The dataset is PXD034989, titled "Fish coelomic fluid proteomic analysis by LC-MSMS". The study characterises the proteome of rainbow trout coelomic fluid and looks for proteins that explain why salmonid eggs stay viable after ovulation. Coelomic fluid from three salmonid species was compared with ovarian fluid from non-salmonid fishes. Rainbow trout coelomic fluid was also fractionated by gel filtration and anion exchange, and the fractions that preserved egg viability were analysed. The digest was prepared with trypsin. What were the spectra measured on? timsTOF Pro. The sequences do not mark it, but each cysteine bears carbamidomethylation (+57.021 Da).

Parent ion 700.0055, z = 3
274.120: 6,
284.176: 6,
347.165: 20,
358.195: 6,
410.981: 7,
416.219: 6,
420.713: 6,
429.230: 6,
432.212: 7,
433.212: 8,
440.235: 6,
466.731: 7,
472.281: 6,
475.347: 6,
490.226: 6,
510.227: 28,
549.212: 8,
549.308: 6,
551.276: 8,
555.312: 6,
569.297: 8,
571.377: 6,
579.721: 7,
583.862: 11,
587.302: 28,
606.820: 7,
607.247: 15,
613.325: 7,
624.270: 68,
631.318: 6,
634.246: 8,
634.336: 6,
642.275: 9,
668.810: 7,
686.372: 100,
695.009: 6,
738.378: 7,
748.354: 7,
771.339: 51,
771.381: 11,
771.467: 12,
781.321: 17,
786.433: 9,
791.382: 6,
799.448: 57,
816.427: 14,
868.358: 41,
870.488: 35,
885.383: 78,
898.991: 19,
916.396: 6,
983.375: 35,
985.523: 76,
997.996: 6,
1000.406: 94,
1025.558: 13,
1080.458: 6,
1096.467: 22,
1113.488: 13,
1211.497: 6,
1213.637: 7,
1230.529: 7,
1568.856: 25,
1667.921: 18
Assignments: y3 (347.165), y4 (510.227), y5 (624.270), y6 (771.339), y7 (885.383), y8 (1000.406), y9 (1113.488), b4 (472.281), b5 (587.302), b6 (686.372), b7 (799.448), b8 (870.488), b9 (985.523), b11 (1213.637), y5-NH3 (607.247), y7-NH3 (868.358), y8-NH3 (983.375), y9-NH3 (1096.467), y10-NH3 (1211.497), b5-H2O (569.297), internal LDNF (490.226)
Ranked matches:
1. KTLEDVLADLDNFNYGDR (very high, 99%)
Mods: none; Mass error: -3.2 ppm; Intensity explained: 68%; Bond coverage: 12 of 17